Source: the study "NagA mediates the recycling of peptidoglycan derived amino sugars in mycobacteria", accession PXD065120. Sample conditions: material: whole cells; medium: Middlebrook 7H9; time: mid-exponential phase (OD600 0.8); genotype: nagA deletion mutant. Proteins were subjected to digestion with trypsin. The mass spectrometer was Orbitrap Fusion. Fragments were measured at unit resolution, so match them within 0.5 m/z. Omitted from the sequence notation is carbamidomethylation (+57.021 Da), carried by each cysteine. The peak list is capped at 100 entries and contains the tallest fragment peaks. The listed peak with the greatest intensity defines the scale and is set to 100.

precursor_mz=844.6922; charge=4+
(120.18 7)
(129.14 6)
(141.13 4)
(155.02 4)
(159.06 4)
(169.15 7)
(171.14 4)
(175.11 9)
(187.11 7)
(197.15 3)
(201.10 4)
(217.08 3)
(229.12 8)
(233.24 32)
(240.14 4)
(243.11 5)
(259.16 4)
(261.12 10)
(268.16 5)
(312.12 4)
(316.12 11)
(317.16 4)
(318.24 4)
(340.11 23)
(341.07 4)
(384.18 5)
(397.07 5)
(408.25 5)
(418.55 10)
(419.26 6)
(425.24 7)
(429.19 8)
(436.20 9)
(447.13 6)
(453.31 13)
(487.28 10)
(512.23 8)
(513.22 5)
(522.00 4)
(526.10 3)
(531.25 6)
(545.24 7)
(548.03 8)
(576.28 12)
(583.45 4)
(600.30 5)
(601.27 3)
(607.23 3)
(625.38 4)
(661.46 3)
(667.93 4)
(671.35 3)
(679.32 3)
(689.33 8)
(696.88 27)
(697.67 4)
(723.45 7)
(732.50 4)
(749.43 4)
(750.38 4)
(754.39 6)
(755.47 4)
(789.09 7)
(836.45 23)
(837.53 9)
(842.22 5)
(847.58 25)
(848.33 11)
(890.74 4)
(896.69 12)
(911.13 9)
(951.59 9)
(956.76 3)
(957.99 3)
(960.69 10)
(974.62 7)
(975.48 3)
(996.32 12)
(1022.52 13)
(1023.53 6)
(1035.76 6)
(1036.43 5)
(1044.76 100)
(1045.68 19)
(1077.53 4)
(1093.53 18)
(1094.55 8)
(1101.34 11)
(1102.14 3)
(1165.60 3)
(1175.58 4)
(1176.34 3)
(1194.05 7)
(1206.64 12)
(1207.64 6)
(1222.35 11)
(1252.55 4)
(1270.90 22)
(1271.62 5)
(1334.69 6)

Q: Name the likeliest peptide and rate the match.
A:
#1 FIGEEIFPGGQLPAVEDIEKLAADSGFKLER 99%

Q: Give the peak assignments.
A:
175.11 y1 +R
545.24 y4 +KLE
749.43 y6 +GF
1022.52 y9 +ADS
512.23 y9²⁺
1093.53 y10 +A
1206.64 y11 +L
1334.69 y12 +K
911.13 y16²⁺
960.69 y17²⁺ +V
996.32 y18²⁺ +A
1044.76 y19²⁺ +P
696.88 y19³⁺
1101.34 y20²⁺ +L
1222.35 y23²⁺ +GGQ
847.58 y24³⁺ +P
896.69 y25³⁺ +F
261.12 b2 +FI
447.13 b4 +GE
576.28 b5 +E
689.33 b6 +I
1175.58 b11
243.11 b2-H2O
429.19 b4-H2O
671.35 b6-H2O
1271.62 b12-NH3
233.24 a2
836.45 y7 or b7
951.59 y8 or y17-H2O²⁺
1270.90 y24²⁺ or b24²⁺
1023.53 y9 13C
1094.55 y10 13C
1207.64 y11 13C

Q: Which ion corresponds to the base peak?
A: The annotation at m/z 1044.76 is y19²⁺, which stands for the last 19 residues (PAVEDIEKLAADSGFKLER), charge 2+.

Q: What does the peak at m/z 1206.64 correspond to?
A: The signal at m/z 1206.64 corresponds to y11, namely the last 11 residues (LAADSGFKLER), charge 1+.